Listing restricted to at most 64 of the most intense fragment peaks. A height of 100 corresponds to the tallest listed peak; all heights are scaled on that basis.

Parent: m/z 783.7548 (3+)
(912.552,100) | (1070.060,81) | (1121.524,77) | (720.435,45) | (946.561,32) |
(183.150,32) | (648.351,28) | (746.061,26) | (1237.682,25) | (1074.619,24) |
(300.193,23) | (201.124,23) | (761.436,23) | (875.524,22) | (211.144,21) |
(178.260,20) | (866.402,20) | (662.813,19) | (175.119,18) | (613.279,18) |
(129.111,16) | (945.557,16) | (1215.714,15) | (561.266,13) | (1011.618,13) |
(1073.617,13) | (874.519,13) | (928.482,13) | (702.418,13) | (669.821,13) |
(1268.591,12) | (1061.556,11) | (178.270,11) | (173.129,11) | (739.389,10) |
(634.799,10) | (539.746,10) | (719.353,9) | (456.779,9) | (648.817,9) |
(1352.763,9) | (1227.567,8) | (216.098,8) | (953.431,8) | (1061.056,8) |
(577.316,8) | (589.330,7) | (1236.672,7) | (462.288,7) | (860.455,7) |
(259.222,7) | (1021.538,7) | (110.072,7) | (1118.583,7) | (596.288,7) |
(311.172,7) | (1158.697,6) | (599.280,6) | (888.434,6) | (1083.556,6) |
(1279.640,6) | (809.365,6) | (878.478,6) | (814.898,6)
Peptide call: LPPSVHGHGDHGFVPILIETAR
Posterior probability: 99%
Chemical formula: C107H165N31O29
Theoretical neutral mass: 2348.2389 Da
Error: +1.5 ppm
Share of listed intensity explained: 40%
Cleavages seen: 12 of 21
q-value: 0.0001
Observed mass: 2348.243 Da
Order not fixed by the main ion series: S4-V5, H6-D10, P15-I16, I18-A21
Peak labels:
(912.552,100) y8 | (1070.060,81) y20++ | (1121.524,77) ? | (720.435,45) ? | (946.561,32) ? |
(183.150,32) a2 | (648.351,28) ? | (746.061,26) y21+++ | (1237.682,25) ? | (1074.619,24) ? |
(300.193,23) ? | (201.124,23) ? | (761.436,23) ? | (875.524,22) ? | (211.144,21) b2 |
(178.260,20) ? | (866.402,20) ? | (662.813,19) ? | (175.119,18) y1 | (613.279,18) ? |
(129.111,16) ? | (945.557,16) ? | (1215.714,15) y11 | (561.266,13) ? | (1011.618,13) y9 |
(1073.617,13) ? | (874.519,13) ? | (928.482,13) y17++ | (702.418,13) y6 | (669.821,13) b13++ |
(1268.591,12) ? | (1061.556,11) y20-NH3++ | (178.270,11) ? | (173.129,11) ? | (739.389,10) ? |
(634.799,10) ? | (539.746,10) ? | (719.353,9) b14++ | (456.779,9) y8++ | (648.817,9) ? |
(1352.763,9) y12 | (1227.567,8) ? | (216.098,8) ? | (953.431,8) ? | (1061.056,8) y20-H2O++ |
(577.316,8) ? | (589.330,7) y5 | (1236.672,7) ? | (462.288,7) ? | (860.455,7) ? |
(259.222,7) ? | (1021.538,7) y19++ | (110.072,7) imm H | (1118.583,7) y21++ | (596.288,7) b12++ |
(311.172,7) ? | (1158.697,6) y10 | (599.280,6) ? | (888.434,6) ? | (1083.556,6) ? |
(1279.640,6) ? | (809.365,6) ? | (878.478,6) ? | (814.898,6) ?

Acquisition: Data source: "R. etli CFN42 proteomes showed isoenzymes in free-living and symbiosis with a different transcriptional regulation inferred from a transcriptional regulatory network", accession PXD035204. The analysed material came from Rhizobium etli CFN 42. Cells lysed in urea/CHAPS, reduced, alkylated with IAA, ethanol-precipitated, lysines chemically acetylated, trypsin-digested, SDC removed; nano-LC-MS/MS on Orbitrap, MaxQuant label-free identification. Experimental condition: strain: CFN42; material: free-living cells; setting: free-living culture; time: 6 h growth; medium: minimal medium with ammonium chloride and succinate. The digesting enzyme was trypsin. Instrument and fragmentation method: LTQ, HCD.